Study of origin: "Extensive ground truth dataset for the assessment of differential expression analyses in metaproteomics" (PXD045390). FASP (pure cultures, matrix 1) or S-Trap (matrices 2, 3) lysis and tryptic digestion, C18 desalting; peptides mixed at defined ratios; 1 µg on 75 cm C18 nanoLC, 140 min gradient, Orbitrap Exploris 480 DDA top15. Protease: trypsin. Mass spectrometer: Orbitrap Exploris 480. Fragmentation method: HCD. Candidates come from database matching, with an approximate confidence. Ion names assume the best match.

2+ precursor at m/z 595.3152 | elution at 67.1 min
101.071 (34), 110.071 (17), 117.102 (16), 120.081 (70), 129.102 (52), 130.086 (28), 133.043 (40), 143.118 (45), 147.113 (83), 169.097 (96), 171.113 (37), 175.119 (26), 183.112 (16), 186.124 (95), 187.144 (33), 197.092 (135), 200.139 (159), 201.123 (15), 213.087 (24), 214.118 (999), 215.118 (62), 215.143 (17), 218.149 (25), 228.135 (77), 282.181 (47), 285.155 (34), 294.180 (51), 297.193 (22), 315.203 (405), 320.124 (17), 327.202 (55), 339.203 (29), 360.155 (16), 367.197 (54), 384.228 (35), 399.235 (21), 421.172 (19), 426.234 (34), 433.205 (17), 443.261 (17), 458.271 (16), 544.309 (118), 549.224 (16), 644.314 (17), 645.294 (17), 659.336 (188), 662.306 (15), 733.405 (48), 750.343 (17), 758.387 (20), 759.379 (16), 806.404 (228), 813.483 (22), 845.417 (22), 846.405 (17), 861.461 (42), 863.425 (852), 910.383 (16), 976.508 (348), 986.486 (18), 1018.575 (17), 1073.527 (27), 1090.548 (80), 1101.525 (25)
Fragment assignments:
imm(Q) 101.071
imm(F) 120.081
y1-H2O 129.102
y1-NH3 130.086
internal IG-CO 143.118
y1 147.113
internal PA 169.097
internal IG 171.113
a2 186.124
b2-NH3 197.092
y2-H2O 200.139
y2-NH3 201.123
b2 214.118
y2 218.149
internal NI 228.135
internal NIG 285.155
y3-H2O 297.193
y3 315.203
internal GFD 320.124
b3 327.202
b4-NH3 367.197
b4 384.228
internal GFDT 421.172
y4-NH3 426.234
internal IGFD 433.205
y4 443.261
y5 544.309
y6 659.336
y7 806.404
y8-H2O 845.417
y8-NH3 846.405
y8 863.425
y9 976.508
y10-NH3 1073.527
y10 1090.548
Top candidate: VNIGFDTQPAK [near certain, 99%]
Mods: none; Chemical formula: C53H84N14O17; Share of listed intensity explained: 86%; Measured neutral mass: 1188.616 Da